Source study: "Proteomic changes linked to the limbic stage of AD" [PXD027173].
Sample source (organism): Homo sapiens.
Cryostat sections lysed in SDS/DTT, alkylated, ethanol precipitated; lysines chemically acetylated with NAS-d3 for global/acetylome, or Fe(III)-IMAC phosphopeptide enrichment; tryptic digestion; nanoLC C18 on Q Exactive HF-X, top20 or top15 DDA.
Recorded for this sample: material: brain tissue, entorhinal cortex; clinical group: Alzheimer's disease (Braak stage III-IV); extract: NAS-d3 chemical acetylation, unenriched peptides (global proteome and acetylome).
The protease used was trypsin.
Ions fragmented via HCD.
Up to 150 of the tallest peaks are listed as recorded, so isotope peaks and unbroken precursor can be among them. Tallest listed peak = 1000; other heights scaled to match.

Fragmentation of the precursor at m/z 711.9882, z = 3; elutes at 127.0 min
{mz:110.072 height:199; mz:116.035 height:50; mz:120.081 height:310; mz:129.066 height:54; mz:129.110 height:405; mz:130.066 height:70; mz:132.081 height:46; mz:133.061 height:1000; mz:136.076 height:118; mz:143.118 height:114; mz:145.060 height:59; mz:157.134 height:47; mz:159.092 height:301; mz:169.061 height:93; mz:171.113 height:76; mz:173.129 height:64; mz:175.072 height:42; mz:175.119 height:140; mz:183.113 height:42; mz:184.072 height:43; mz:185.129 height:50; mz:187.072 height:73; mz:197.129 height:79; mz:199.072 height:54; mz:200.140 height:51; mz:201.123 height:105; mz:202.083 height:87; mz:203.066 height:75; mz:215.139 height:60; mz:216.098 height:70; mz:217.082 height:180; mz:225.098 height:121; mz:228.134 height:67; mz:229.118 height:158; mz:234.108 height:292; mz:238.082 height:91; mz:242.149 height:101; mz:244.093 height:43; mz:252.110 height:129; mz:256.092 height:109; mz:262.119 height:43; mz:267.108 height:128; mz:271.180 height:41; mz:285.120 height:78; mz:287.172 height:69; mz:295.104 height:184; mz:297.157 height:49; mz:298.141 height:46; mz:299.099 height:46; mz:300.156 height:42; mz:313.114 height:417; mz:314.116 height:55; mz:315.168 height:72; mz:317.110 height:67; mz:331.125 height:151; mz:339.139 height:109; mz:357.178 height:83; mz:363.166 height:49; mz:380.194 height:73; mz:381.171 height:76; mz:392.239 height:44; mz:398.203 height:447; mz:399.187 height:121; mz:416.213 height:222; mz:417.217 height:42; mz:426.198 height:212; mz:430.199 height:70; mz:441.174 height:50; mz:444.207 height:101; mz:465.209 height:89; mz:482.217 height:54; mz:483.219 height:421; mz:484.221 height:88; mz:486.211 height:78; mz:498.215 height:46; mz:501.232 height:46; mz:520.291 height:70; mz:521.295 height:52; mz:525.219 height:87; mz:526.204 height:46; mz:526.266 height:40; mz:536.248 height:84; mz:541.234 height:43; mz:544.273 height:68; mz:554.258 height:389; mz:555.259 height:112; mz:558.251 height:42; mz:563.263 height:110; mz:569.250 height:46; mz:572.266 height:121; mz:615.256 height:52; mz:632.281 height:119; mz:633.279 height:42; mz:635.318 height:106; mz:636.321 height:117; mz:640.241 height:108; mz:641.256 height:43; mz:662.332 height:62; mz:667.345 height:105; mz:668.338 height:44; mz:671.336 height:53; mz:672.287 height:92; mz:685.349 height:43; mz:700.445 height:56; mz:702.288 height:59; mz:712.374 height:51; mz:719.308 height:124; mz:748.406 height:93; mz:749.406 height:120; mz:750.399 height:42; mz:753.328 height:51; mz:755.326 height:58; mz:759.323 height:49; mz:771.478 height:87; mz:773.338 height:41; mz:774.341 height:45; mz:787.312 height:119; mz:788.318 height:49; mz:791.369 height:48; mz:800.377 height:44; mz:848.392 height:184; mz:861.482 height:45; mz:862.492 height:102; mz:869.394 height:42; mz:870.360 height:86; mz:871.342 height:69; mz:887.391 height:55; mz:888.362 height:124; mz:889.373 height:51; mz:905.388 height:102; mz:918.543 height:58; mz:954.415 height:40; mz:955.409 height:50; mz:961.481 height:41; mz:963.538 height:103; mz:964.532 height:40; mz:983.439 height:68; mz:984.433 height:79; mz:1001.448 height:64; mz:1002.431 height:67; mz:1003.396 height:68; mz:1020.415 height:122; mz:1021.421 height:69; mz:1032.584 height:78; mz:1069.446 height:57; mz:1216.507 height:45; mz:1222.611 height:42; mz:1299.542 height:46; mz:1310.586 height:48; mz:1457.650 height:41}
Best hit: EGSGIGAIDSNLDWSHNFTN (prob. 0.99)
Precursor mass error: +1.3 ppm
Intensity explained: 60%
Backbone bonds with an ion: 15 of 19
From protein: Citrate synthase, mitochondrial (CS, O75390)
Residues: 223-242
Organism: Homo sapiens
Observed mass: 2132.943 Da
Termini: one end was not made by the enzyme
Stretches of unproven order: E1-G2, S3-G4, S10-N11, H16-N17
Identified fragments: Imm-H 110.072, y1-NH3 116.035, Imm-F 120.081, int GA 129.066, y1 133.061, int GI-CO 143.118, int GS 145.060, int AI-CO 157.134, Imm-W 159.092, b2-H2O 169.061, int GI 171.113, int DS-CO 175.072, int SN-H2O 184.072, int AI 185.129, b2 187.072, int NL-CO 200.140, int ID-CO 201.123, int SN 202.083, int DS 203.066, y2-H2O 216.098, y2-NH3 217.082, int SH 225.098, int NL 228.134, int ID 229.118, y2 234.108, int IGA 242.149, int HN 252.110, b3-H2O 256.092, int NF 262.119, int SNL-H2O 297.157, int DSN-H2O 299.099, int AID 300.156, b4-H2O 313.114, b4-H2O 13C 314.116, int SNL 315.168, int DSN 317.110, b4 331.125, int SHN 339.139, int GAID 357.178, y3-H2O 363.166, y3 381.171, a5 416.213, a5 13C 417.217, b5-H2O 426.198, b5 444.207, b6-H2O 483.219, b6-H2O 13C 484.221, int SHNF 486.211, b6 501.232, int WSHN 525.219, int DWSH 526.204, a7 544.273, b7-H2O 554.258, b7-H2O 13C 555.259, y9-H2O²⁺ 558.251, b7 572.266, y5-NH3 615.256, y5 632.281, y5 13C 633.279, b8-H2O 667.345, b8 685.349, y6-NH3 702.288, y6 719.308, y13-NH3²⁺ 773.338, b9 800.377, b10-H2O 869.394, y7-H2O 887.391, y7-NH3 888.362, y7-NH3 13C 889.373, y7 905.388, b11-H2O 983.439, b11-NH3 984.433, b11 1001.448, y8-NH3 1003.396, y8 1020.415, y8 13C 1021.421